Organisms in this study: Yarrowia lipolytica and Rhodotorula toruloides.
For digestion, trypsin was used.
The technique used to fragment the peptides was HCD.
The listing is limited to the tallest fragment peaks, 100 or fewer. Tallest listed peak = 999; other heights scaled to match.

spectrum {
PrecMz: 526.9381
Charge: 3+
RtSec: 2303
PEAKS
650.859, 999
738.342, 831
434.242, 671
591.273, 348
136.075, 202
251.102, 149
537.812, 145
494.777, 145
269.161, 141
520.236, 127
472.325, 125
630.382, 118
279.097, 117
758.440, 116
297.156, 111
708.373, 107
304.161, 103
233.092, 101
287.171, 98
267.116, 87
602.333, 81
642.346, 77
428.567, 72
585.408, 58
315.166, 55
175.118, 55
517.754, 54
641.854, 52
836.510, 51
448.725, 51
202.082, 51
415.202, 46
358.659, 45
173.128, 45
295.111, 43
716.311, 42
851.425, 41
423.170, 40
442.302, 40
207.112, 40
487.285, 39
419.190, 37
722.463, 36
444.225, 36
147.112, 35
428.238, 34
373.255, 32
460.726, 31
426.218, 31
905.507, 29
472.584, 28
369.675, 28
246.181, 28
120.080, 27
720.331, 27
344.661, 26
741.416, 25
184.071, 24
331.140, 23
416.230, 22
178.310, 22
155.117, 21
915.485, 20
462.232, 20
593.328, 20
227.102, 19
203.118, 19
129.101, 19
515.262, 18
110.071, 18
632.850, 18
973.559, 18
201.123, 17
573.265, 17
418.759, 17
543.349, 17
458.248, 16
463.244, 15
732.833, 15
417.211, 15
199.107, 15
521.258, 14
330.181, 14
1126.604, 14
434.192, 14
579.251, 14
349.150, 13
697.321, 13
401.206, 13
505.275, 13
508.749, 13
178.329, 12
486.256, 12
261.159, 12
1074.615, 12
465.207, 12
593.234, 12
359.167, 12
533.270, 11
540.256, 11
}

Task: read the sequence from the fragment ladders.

The precursor is at m/z 526.9381, its charge is 3+, and its neutral mass is 1577.792 Da.

y series, reading in from the C-terminus, initial value water plus a proton (19.018):
y1 175.118: +156.100 = R
y3 373.255: +198.137 = maybe V + V
y4 472.325: +99.070 = V
y5 585.408: +113.083 = L/I
y6 722.463: +137.055 = H
y7 836.510: +114.047 = N
y8 973.559: +137.049 = H
y9 1074.615: +101.056 = T
Remaining mass between the last y ion and MH+: 504.18 = a stretch of undetermined residues

Combined: [gap 504.18]THNHLV[gap 198.137]R. These steps give only the mass of each gap. I and L are not distinguished.

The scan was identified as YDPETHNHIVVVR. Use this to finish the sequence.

YDPE accounts for the 504.18 gap (calc. 504.186).
VV accounts for the 198.137 gap (calc. 198.137).
Total: 1577.795 Da calculated, 1577.792 Da from the precursor.

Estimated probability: 99%
Fragment matches: y11++ (650.86), y11+++ (434.24), immonium Y (136.08), a2+ (251.10), y9++ (537.81), y4+ (472.33), b2+ (279.10), y12++ (708.37), y10++ (602.33), y11-NH3++ (642.35), y5+ (585.41), y1+ (175.12), y11-H2O++ (641.85), y7+ (836.51), PETHNH internal (716.31), y8++ (487.29), y6+ (722.46), y3+ (373.26), y12+++ (472.58), y10-H2O++ (593.33), immonium H (110.07), y8+ (973.56), y7++ (418.76), precursor-NH3+++ (521.26), PETHN internal (579.25), y9+ (1074.62), PETH internal (465.21)